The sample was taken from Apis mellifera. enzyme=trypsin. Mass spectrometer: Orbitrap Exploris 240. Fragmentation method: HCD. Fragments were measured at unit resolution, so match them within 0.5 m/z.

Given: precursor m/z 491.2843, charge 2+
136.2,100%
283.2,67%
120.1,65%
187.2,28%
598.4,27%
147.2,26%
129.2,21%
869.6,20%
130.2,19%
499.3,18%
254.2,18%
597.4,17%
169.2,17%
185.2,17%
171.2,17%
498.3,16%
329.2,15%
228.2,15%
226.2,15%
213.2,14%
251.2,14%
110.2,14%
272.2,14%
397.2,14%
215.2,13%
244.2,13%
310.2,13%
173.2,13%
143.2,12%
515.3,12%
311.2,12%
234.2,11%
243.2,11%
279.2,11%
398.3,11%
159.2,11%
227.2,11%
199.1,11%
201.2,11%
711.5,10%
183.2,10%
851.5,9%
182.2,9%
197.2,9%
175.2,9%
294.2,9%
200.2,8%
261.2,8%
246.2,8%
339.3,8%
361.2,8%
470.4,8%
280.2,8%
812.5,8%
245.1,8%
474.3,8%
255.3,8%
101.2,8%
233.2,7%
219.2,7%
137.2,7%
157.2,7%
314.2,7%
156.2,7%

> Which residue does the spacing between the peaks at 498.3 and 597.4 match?
Observed difference: 99.1. Matching residue: valine (V). Residue mass: 99.1.

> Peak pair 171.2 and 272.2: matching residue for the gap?
The residue mass of threonine (T) is 101.0, which matches the gap of 101.0.

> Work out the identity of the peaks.
147.2: y1 +K | 310.2: y2 +Y | 397.2: y3 +S | 498.3: y4 +T | 597.4: y5 +V | 171.2: b2 +LG | 272.2: b3 +T | 129.2: y1-H2O | 851.5: y8-NH3 | 254.2: b3-H2O | 143.2: a2 | 244.2: a3 | 136.2: Imm-Y

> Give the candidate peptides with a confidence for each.
* LGTIVTSYK - 99%

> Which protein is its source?
Carnitine O-palmitoyltransferase 2, mitochondrial (LOC411473, A0A7M7R5J0), residues 627 to 635.

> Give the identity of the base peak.
m/z 136.2 corresponds to Imm-Y, i.e. the immonium ion of tyrosine.

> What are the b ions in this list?
b2 and b3.